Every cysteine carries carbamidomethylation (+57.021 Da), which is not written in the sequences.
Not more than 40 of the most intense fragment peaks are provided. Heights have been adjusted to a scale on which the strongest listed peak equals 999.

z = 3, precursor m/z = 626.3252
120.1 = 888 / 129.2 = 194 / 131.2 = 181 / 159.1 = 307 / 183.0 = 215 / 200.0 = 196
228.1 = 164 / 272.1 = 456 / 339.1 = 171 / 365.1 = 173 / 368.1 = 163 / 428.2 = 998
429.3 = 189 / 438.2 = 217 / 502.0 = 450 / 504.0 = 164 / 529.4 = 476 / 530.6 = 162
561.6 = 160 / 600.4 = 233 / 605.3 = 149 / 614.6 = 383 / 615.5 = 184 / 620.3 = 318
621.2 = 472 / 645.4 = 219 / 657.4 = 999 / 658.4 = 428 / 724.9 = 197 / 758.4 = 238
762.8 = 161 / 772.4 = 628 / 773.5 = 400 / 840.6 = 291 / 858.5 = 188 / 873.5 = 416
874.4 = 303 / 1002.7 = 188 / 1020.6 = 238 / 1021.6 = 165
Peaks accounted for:
120.1,F immonium
131.2,a2+
159.1,b2+
272.1,b3+
428.2,y4+
529.4,y5+
530.6,y5+ M+1
600.4,y6+
620.3,precursor-H2O+++
645.4,b7+ or y13++
657.4,y7+
658.4,y7+ M+1
758.4,b8+
772.4,y8+
773.5,y8+ M+1
873.5,y9+
1020.6,y10+
1021.6,y10+ M+1
Best hit: SALMQGGIVFTDGATPGVR
Certainty: 99%
Modifications: none | Elemental formula: C81H133N23O26S | Calculated monoisotopic mass: 1875.9513 Da | Error: +1.3 ppm | Intensity explained: 61% | Bonds covered: 10 of 18 | Protein match: Uncharacterized protein (TK0001_5214, A0A1P8QJT1) | Position in protein: 51-69 | Order not shown by the fragments: S1-A2, M4-I8, P16-R19

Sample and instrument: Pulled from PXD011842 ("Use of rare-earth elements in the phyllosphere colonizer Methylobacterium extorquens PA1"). Organism: Methylorubrum extorquens PA1. The sample: strain: PA1; material: bacterial cells; setting: in planta (Arabidopsis thaliana phyllosphere). Enzymatic digestion was performed using trypsin. The fragmentation method was HCD, and the measurements were made on Orbitrap Fusion. The fragment scans are low resolution (about ±0.5 m/z).